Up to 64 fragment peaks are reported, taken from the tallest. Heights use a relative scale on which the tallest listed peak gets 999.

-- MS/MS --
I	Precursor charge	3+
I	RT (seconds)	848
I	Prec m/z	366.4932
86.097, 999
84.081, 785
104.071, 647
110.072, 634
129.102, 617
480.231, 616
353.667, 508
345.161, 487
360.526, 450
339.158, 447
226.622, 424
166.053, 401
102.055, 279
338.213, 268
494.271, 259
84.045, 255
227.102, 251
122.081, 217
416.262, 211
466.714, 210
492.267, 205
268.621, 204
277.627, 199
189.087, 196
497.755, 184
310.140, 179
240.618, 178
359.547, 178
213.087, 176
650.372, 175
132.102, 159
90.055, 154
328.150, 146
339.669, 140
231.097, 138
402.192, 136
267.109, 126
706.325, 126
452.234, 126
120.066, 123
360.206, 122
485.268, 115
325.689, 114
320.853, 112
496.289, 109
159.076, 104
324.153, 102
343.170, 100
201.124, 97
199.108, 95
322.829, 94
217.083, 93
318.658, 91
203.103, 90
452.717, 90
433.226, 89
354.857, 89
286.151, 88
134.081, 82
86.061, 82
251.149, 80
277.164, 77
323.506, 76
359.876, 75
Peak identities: 110.07 = imm. H, 480.23 = b4+, 353.67 = b6++, 345.16 = prec-CH4SO+++, 166.05 = y1+, 102.06 = imm. E, 84.05 = imm. E-H2O, 466.71 = b8++, 240.62 = b4++, 328.15 = y3-CH4SO+, 231.10 = y2-CH4SO+, 402.19 = b7++, 706.33 = b6+, 452.23 = a4+, 324.15 = int(PEP), 343.17 = b3+, 286.15 = b2+
First choice: REGHPEPEM(+15.99) [very strong, 99%]
Modifications: oxidation on M9
Share of listed intensity explained: 31%
Bonds covered: 6 of 8
From protein: Zinc finger protein 697 (ZNF697, Q5TEC3)
Organism: Homo sapiens
Neutral mass: 1096.458 Da
Order taken from the database: R1-E2, P5-E6

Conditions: Organism(s): Homo sapiens. Sample conditions: strain: HMy2.C1R transfected with HLA-B*40:02; material: B lymphoblastoid cells; extract: HLA class I-bound peptides (W6/32 immunoaffinity, acid elution). Keep in mind that nobody digested this sample with a protease before measuring it. Instrument used: Q Exactive. Fragmentation used: HCD.